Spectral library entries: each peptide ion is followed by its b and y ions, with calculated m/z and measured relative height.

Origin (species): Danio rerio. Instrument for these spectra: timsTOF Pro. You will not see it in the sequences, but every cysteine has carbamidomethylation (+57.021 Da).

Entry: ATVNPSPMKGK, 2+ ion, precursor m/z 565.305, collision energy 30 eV
560.32=1000 = y_5; 744.41=906 = y_7; 386.20=471 = b_4; 858.45=129 = y_8; 647.35=118 = y_6
332.23=106 = y_3

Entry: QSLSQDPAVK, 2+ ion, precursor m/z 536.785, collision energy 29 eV
414.27=1000 = y_4; 744.39=309 = y_7; 529.30=296 = y_5; 329.18=242 = b_3; 659.30=184 = b_6
657.36=179 = y_6; 857.47=175 = y_8; 827.39=161 = b_8; 216.10=148 = b_2; 944.50=117 = y_9
317.22=112 = y_3; 926.46=99 = b_9; 544.27=94 = b_5; 246.18=49 = y_2; 416.21=49 = b_4

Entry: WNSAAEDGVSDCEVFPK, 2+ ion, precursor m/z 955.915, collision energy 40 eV
391.23=1000 = y_3; 301.13=940 = b_2; 459.20=690 = b_4; 659.28=690 = b_6; 981.43=583 = y_8
388.16=524 = b_3; 831.33=524 = b_8; 930.40=488 = b_9; 490.30=440 = y_4; 774.31=417 = b_7
619.34=369 = y_5; 244.17=357 = y_2; 530.24=333 = b_5; 779.38=322 = y_6; 1080.50=274 = y_9
1252.55=250 = y_11; 1137.52=179 = y_10; 894.40=119 = y_7; 1381.59=119 = y_12; 1610.70=107 = y_15

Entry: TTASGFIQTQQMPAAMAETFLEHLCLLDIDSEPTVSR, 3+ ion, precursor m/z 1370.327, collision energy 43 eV
1163.57=1000 = b_11; 565.26=825 = b_6; 1473.71=800 = y_26 2+; 806.40=775 = b_8; 559.32=325 = y_5
1231.62=325 = y_11; 1408.19=325 = y_25 2+; 907.45=275 = b_9; 1035.51=250 = b_10; 1294.61=250 = b_12
678.35=225 = b_7; 809.41=225 = y_14 2+; 1496.22=225 = b_27 2+

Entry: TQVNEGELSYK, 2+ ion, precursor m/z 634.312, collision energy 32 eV
825.40=1000 = y_7; 510.29=987 = y_4; 329.18=607 = b_3; 639.33=583 = y_5; 230.11=570 = b_2
310.18=532 = y_2; 397.21=443 = y_3; 1038.51=430 = y_9; 696.36=418 = y_6; 939.44=127 = y_8

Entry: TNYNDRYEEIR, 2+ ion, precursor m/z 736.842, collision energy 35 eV
288.20=1000 = y_2; 493.20=778 = b_4; 417.25=635 = y_3; 546.29=460 = y_4; 709.35=413 = y_5
216.10=397 = b_2; 1056.44=397 = b_8; 608.23=365 = b_5; 1185.48=286 = b_9; 764.33=143 = b_6

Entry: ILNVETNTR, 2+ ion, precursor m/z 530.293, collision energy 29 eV
833.41=1000 = y_7; 620.30=593 = y_5; 491.26=444 = y_4; 946.50=294 = y_8; 719.37=266 = y_6
227.18=232 = b_2; 784.42=130 = b_7; 341.22=124 = b_3; 569.33=102 = b_5; 440.29=93 = b_4
390.21=31 = y_3

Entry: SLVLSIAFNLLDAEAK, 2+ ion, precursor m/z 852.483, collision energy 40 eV
300.19=1000 = b_3; 533.26=515 = y_5; 413.28=481 = b_4; 500.31=445 = b_5; 873.47=373 = y_8
347.19=187 = y_3; 646.34=183 = y_6; 418.23=178 = y_4; 613.39=178 = b_6; 1091.57=174 = y_10
1291.69=169 = y_12; 684.43=160 = b_7; 759.42=140 = y_7; 1204.66=102 = y_11; 831.50=88 = b_8
201.12=72 = b_2; 218.15=56 = y_2; 1058.62=43 = b_10; 945.54=25 = b_9; 1020.54=23 = y_9
1404.77=23 = y_13

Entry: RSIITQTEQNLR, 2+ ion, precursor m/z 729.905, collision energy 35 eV
470.31=1000 = b_4; 530.30=889 = y_4; 244.14=753 = b_2; 699.41=642 = b_6; 357.22=629 = b_3
571.36=519 = b_5; 760.39=420 = y_6; 800.46=395 = b_7; 929.51=333 = b_8; 288.20=296 = y_2
402.25=296 = y_3; 1102.59=284 = y_9; 659.35=271 = y_5; 1284.69=259 = b_11; 1171.61=247 = b_10
1302.70=222 = y_11; 888.45=123 = y_7; 989.50=123 = y_8; 1057.56=111 = b_9